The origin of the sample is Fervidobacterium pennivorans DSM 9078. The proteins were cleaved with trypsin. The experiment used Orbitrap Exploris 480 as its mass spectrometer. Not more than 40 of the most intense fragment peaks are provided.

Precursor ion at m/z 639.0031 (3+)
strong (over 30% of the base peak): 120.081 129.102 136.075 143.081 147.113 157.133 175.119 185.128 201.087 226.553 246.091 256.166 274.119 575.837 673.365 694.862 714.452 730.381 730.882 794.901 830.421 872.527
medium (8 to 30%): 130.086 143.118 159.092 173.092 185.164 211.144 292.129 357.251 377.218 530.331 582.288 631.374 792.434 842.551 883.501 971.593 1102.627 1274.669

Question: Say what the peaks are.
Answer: {"b2": 143.081, "y1": 175.119, "b3": 256.166, "y4": 530.331, "y12²⁺": 694.862, "y6": 714.452, "y13²⁺": 730.381, "y13²⁺ isotope": 730.882, "y14²⁺": 794.901, "y15²⁺": 830.421, "y7": 842.551, "y8": 971.593, "y9": 1102.627, "y11": 1274.669}

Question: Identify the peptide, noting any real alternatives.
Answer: AALAEANGDMEKAIEILR
Est. probability: 99%
Not ruled out: none found

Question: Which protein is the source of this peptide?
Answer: Elongation factor Ts (tsf, H9UB54), residues 24 to 41.

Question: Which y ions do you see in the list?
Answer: y1, y4, y6, y7, y8, y9, y11, y12, y13, y14 and y15.

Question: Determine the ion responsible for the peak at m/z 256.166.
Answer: Assignment for m/z 256.166: b3, i.e. the first 3 residues (AAL), charge 1+.